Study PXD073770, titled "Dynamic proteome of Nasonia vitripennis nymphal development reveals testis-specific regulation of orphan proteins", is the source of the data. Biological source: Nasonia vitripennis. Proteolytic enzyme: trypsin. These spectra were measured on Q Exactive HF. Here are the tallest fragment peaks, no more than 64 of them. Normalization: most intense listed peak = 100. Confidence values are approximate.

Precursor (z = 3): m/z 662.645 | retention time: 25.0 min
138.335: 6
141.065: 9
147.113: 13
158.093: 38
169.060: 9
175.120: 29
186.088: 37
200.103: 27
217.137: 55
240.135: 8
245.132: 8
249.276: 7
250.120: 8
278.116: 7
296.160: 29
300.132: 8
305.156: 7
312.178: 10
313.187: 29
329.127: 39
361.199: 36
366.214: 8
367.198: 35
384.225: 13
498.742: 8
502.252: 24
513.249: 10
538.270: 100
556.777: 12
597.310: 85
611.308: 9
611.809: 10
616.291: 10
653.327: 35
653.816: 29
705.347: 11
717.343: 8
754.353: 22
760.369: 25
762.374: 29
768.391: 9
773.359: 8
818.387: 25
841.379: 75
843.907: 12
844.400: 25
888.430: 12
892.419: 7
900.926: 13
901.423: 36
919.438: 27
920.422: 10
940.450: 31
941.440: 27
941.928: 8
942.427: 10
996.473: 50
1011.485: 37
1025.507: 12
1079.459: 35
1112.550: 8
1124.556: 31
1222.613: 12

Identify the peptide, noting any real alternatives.
NANYNTSPVHQYPPNNR, 99%

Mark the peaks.
158.093 [a2] | 169.060 [b2-NH3] | 175.120 [y1] | 186.088 [b2] | 300.132 [b3] | 513.249 [y8++] | 597.310 [y5] | 611.308 [y10++] | 611.809 [y10++ isotope] | 705.347 [y12++] | 760.369 [y6] | 762.374 [y13++] | 843.907 [y14++] | 888.430 [y7] | 892.419 [y15-NH3++] | 900.926 [y15++] | 1025.507 [y8] | 1124.556 [y9]
Probable co-eluting peptide: MLC[Carbamidomethyl]TTTNPEEK, charge 2, m/z 662.30; its peaks: 147.113 [y1] | 245.132 [b2] | 502.252 [y4] | 616.291 [y5] | 717.343 [y6] | 818.387 [y7] | 919.438 [y8]